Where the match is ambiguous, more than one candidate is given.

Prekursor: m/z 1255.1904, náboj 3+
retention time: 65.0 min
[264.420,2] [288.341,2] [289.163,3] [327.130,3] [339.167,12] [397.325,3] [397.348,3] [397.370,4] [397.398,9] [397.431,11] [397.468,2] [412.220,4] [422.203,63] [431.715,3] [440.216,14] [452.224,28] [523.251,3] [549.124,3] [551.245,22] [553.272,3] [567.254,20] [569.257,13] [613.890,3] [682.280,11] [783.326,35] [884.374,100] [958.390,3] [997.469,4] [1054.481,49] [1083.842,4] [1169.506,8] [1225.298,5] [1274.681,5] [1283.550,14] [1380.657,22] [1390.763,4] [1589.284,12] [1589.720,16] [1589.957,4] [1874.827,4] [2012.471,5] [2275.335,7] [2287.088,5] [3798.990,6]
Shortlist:
#1 (-17.03)-QINTEYDESFLSHTNIDDNNM(+15.99)NDGITTDDYNR (prob. 90%)
Modifications: cyclisation to pyroglutamate on the N-terminus and oxidation on M21
Molecular formula: C155H227N43O65S
Monoisotopic mass: 3762.5500 Da
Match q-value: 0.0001
Protein: Erythrocyte membrane protein, putative (A0A5K4F7L8)
Species: Schistosoma mansoni
Observed mass: 3762.549 Da
Explained peaks: y2 (289.163); y3 (452.224); y4 (567.254); y5 (682.280); y6 (783.326); y7 (884.374); y9 (1054.481); y10 (1169.506); y11 (1283.550); b3 (339.167); b4 (440.216); b5 (569.257); b4-H2O (422.203); b5-H2O (551.245); a4 (412.220)

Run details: Sample source (organism): Schistosoma mansoni. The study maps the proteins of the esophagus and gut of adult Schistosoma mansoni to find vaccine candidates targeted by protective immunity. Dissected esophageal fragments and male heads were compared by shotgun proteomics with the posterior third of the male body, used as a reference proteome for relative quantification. The sample: material: esophageal fragment; time: adult, 45 days after mouse infection. Digestion protease: trypsin.